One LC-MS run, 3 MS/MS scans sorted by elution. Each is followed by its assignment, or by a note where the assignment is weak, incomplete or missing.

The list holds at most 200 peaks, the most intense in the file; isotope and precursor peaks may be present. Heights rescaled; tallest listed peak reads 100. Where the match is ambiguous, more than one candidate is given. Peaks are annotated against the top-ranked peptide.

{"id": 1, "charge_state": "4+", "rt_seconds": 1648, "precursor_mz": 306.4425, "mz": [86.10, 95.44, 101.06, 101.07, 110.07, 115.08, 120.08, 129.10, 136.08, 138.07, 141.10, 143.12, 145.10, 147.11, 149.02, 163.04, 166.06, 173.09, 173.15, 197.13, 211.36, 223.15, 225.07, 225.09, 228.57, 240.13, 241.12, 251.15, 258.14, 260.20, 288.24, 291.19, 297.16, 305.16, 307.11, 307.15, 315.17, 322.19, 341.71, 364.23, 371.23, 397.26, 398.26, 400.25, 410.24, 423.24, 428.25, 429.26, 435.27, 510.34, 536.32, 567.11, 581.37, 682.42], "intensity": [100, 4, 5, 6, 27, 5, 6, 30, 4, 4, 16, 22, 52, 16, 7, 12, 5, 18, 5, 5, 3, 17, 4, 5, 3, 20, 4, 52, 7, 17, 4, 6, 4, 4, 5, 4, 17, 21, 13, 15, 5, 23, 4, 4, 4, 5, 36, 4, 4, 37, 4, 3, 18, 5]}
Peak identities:
mz,ion
86.10,imm(L/I)
145.10,int. TA-CO
251.15,int. LH
510.34,y4
428.25,b4
129.10,y1-H2O
110.07,imm(H)
397.26,y3
322.19,int. ALH
240.13,b2-H2O
581.37,y5
173.09,int. TA
223.15,int. LH-CO
260.20,y2
147.11,y1
364.23,int. LHI
341.71,y6^2+
258.14,b2
291.19,y5^2+
423.24,int. TALH
371.23,b3
682.42,y6
435.27,int. ALHI
241.12,b2-NH3
400.25,a4
410.24,b4-H2O
398.26,y3 isotope
429.26,b4 isotope
Ranked matches: {"KELGITALHIK": "99%"}
Theoretical neutral mass: 1221.7445 Da; Precursor mass error: -2.9 ppm; Bonds covered: 9 of 10; Specificity: one end was not made by the enzyme

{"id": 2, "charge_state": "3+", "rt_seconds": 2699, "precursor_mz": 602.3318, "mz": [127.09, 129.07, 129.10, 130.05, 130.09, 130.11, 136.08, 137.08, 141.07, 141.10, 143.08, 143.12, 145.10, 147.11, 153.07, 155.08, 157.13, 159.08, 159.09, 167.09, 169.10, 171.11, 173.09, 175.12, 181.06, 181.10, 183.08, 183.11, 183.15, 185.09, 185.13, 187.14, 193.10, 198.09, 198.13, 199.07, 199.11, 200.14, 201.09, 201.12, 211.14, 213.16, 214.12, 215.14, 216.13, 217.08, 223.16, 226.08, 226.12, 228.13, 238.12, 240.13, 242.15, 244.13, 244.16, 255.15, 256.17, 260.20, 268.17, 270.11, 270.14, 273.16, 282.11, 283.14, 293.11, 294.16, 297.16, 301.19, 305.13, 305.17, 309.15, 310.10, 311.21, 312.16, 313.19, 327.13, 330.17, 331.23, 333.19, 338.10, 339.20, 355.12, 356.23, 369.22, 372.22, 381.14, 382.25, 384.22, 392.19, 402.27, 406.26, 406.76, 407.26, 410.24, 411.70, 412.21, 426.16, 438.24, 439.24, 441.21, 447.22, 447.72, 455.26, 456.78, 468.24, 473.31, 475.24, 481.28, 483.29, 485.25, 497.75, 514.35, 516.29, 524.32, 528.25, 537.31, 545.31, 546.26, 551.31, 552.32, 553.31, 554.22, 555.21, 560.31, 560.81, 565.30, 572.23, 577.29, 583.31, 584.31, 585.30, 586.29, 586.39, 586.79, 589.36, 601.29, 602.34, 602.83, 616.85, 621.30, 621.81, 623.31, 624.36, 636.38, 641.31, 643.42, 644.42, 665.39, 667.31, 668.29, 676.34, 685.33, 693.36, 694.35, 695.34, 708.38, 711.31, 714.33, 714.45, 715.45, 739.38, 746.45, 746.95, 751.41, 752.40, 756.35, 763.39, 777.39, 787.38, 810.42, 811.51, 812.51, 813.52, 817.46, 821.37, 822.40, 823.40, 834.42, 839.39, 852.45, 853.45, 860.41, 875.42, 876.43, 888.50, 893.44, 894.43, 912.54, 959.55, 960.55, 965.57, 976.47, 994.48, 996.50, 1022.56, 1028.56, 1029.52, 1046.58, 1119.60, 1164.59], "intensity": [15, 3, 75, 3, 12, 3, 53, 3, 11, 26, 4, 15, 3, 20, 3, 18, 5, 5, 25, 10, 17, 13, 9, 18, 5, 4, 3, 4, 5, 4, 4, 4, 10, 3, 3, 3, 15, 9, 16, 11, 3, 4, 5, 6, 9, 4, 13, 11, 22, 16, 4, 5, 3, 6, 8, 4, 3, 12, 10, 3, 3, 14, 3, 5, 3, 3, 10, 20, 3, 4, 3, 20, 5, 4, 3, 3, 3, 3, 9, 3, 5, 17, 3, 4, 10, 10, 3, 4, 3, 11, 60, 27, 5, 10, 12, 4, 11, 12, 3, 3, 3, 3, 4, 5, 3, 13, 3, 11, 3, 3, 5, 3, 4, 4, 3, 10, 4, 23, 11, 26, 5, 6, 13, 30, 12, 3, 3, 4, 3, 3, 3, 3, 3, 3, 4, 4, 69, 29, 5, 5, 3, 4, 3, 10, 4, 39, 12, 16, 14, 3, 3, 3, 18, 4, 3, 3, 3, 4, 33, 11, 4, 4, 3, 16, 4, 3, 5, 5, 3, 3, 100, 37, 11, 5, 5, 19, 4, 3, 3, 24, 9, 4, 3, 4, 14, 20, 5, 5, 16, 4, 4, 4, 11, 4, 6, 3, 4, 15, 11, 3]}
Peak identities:
mz,ion
811.51,y9
129.10,y1-H2O
406.26,y9^2+
136.08,imm(Y)
643.42,y7
812.51,y9 isotope
714.45,y8
406.76,y9^2+ isotope
546.26,b10^2+
226.12,int. PAG
147.11,y1
893.44,b8
822.40,b7
693.36,b6
228.13,b4-H2O^2+
273.16,b2
473.31,y5
130.09,y1-NH3
644.42,y7 isotope
411.70,b7^2+
260.20,y2
481.28,int. PAGLAA
994.48,b9
402.27,y4
813.52,y9 2nd isotope
715.45,y8 isotope
372.22,b3
410.24,int. PAGLA
214.12,int. AAA
339.20,int. PAGL
456.78,y10^2+
407.26,y9^2+ 2nd isotope
497.75,b9^2+
823.40,b7 isotope
455.26,b4-H2O
255.15,b2-H2O
965.57,y11-H2O
976.47,b9-H2O
331.23,y3
313.19,int. AGLA
242.15,int. AGL
875.42,b8-H2O
708.38,y15-H2O^2+
130.11,y1-H2O isotope
586.39,y6
447.22,b8^2+
483.29,y11-H2O^2+
256.17,int. LAA
137.08,imm(Y) isotope
676.34,b6-NH3
Ranked matches: {"(+57.02)-SKVTGYEATPAGLAAALK": "40%", "SK(+57.02)VTGYEATPAGLAAALK": "25%"}

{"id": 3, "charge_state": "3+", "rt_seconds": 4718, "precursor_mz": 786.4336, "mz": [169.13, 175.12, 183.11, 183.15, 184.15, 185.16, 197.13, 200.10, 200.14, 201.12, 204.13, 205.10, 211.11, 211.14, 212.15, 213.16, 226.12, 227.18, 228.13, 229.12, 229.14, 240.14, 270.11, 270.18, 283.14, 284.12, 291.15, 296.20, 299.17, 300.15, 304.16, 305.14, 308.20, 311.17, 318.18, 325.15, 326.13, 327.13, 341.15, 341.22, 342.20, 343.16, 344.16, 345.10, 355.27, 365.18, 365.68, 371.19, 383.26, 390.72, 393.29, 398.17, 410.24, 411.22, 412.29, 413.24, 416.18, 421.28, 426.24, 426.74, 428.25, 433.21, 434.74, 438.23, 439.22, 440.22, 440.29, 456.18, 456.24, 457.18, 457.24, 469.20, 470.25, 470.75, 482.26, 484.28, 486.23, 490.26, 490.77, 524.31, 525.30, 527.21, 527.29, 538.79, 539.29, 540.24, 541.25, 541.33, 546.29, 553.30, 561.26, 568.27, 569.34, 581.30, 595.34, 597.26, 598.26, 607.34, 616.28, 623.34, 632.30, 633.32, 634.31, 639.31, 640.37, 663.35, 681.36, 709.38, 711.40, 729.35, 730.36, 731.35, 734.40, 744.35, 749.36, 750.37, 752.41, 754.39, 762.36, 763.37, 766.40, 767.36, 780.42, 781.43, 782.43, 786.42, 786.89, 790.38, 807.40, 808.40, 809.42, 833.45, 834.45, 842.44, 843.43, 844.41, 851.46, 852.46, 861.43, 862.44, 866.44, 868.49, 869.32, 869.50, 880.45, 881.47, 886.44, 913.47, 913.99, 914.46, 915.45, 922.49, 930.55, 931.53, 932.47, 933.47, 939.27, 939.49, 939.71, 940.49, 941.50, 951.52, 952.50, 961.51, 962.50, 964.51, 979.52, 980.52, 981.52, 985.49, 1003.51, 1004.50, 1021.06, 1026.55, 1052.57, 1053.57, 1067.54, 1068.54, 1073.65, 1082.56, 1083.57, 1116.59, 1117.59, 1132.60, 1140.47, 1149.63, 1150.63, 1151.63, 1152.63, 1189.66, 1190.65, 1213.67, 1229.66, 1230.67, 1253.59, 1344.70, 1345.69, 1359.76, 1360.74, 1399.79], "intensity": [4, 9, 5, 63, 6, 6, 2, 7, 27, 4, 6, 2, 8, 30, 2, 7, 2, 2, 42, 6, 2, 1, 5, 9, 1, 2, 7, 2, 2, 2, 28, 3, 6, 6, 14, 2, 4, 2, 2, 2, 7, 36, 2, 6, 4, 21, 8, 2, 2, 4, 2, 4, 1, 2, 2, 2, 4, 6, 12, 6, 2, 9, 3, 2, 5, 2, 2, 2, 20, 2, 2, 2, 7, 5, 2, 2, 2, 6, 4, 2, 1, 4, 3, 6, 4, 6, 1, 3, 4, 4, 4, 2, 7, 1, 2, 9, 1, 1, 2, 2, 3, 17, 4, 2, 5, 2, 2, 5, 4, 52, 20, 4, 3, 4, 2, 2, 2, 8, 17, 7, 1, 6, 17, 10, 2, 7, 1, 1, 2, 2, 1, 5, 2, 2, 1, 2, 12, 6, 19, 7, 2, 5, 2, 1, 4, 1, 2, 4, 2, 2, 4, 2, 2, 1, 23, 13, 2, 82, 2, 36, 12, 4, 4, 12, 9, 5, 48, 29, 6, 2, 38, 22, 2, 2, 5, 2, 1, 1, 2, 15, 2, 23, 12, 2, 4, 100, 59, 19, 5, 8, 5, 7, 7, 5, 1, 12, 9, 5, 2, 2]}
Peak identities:
mz,ion
1003.51,y10
932.47,y9
1116.59,y11
1004.50,y10 isotope
861.43,y8
762.36,y7
633.32,y6
318.18,y3
933.47,y9 isotope
1344.70,y13
1117.59,y11 isotope
433.21,y4
862.44,y8 isotope
763.37,y7 isotope
1229.66,y12
204.13,y2
1230.67,y12 isotope
964.51,y18^2+
915.45,y9-NH3
744.35,y7-H2O
416.18,y4-NH3
546.29,y5
914.46,y9-H2O
985.49,y10-H2O
1021.06,y19^2+
844.41,y8-NH3
Ranked matches: {"LAELVEKNLDLLAAVESLDNGK with an M+3 precursor": "95%"}
Theoretical neutral mass: 2353.2741 Da; Bonds covered: 14 of 21

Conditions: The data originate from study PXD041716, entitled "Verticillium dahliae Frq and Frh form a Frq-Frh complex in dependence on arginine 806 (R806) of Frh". Species sampled: Verticillium dahliae JR2. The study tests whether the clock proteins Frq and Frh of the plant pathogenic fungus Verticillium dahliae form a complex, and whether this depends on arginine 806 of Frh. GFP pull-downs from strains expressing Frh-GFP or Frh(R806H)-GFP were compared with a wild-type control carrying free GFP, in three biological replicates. The sample: strain: JR2; material: mycelium; medium: simulated xylem medium (liquid); time: 2 days. Enzyme: trypsin. The spectra come from Q Exactive HF, and fragmentation was by HCD.